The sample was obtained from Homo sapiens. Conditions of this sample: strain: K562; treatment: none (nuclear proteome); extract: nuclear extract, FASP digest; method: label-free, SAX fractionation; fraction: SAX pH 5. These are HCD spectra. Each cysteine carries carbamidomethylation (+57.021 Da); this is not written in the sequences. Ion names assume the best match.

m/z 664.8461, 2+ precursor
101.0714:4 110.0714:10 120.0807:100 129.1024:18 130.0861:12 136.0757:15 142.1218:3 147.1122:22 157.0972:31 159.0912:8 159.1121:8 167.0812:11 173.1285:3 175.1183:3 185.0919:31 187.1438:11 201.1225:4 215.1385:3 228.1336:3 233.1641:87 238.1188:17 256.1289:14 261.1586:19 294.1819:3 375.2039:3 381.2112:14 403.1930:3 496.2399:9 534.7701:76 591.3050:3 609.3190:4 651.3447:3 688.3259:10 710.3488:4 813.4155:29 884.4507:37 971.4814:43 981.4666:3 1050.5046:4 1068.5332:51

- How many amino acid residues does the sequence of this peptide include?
  The peptide has 12 residues.

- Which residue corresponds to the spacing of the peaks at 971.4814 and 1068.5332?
  It works out to 97.0518, which fits proline (P) (residue mass 97.0528).

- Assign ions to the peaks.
  F immonium 120.0807
y1-18 129.1024
y1-17 130.0861
y1 147.1122
int. PS-28 157.0972
int. PS-18 167.0812
int. PS 185.0919
a2 233.1641
int. PSA-18 238.1188
int. PSA 256.1289
b2 261.1586
y2 294.1819
y3 381.2112
y4 496.2399
y10^2 534.7701
y11^2 591.3050
y5 609.3190
y7 813.4155
y8 884.4507
y9 971.4814
y10 1068.5332

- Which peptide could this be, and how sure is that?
  - FLPSAFGLDSFK (prob. 0.99)

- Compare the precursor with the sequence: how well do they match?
  The m/z should be 664.8479 in theory, so the error is -2.7 ppm.